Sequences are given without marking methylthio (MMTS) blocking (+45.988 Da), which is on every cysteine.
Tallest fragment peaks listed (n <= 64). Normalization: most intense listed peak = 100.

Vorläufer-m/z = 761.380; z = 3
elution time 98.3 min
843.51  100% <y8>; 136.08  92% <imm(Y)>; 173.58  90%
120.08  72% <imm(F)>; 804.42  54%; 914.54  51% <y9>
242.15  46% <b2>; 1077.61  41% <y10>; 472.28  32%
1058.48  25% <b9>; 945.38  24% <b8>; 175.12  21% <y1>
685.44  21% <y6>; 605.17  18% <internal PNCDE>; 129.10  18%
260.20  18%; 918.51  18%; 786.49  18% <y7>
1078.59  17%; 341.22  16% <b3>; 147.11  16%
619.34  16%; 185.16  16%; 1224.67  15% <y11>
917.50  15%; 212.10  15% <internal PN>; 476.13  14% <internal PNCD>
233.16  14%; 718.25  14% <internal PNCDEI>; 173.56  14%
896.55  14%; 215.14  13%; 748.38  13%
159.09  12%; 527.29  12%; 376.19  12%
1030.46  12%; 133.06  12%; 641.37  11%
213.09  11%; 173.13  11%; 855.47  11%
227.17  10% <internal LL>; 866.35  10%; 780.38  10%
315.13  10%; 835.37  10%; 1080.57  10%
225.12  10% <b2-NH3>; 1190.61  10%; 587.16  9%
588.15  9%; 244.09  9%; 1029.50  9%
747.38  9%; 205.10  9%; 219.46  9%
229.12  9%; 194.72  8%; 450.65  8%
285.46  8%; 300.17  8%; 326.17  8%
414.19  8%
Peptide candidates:
  IQVPNCDEIFYAGTGNLLLR, 99%
Cleavages seen: 10 of 19; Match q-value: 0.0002; From protein: Coatomer subunit alpha (Copa, Q8CIE6); Location: 448-467; Taxon: Mus musculus; Order not fixed by the main ion series: I1-Q2, P4-E8, G15-L19

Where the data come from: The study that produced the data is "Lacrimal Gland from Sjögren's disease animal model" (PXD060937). Sampled organism(s): Mus musculus. Sample conditions: material: lacrimal gland; strain: BALB/c; health: healthy control; time: 38 weeks of age; extract: urea lysate, S-Trap tryptic digest. Proteins were subjected to digestion with trypsin. Spectra were recorded on Orbitrap Fusion ETD using HCD fragmentation.